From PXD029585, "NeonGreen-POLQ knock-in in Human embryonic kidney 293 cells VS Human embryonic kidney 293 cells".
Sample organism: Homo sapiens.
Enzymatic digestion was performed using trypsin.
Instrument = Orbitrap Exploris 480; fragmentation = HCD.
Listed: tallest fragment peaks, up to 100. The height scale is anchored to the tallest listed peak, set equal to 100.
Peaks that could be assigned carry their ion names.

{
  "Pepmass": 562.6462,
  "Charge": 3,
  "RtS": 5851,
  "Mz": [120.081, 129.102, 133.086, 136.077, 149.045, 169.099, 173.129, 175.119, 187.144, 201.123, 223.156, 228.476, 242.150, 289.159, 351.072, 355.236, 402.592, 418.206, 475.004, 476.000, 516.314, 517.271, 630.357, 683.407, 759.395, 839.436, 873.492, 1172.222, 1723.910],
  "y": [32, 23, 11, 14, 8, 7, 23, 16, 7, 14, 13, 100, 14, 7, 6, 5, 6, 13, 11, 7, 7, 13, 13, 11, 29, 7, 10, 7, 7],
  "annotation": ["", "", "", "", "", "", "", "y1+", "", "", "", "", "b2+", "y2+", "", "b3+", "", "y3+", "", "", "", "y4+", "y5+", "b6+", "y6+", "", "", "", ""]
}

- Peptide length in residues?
  Peptide length = 14 residues.

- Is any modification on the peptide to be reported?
  No modification to report.

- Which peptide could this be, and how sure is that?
  IQIVTQMLELVENR
Confidence: high